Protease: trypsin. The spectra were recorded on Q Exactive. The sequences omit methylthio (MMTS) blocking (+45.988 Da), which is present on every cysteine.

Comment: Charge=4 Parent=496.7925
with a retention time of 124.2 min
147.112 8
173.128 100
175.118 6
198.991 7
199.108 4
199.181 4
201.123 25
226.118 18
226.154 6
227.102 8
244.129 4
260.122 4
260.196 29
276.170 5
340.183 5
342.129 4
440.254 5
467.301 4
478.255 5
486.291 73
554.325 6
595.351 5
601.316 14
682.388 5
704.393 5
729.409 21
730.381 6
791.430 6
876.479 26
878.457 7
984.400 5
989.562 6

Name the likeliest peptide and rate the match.
SIKPQLQSLLFKDPELK
Assignment confidence: confident, 99%

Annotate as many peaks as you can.
147.112 y1, 173.128 a2, 199.108 int PE-CO, 201.123 b2, 226.118 int PQ, 226.154 int KP, 227.102 int PE, 244.129 int KD, 260.196 y2, 276.170 int FK, 340.183 int PEL, 342.129 int DPE, 486.291 y4, 554.325 b5, 601.316 y5, 729.409 y6, 876.479 y7, 989.562 y8

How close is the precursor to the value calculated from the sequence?
Calculation gives m/z 496.7924, hence an error of +0.2 ppm.

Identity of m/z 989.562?
That's y8 at m/z 989.562, in other words the last 8 residues (LFKDPELK), charge 1+.

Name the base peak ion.
Ion a2 is the peak at m/z 173.128: the first 2 residues (SI), charge 1+, minus CO.

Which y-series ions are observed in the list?
y1, y2, y4, y5, y6, y7 and y8.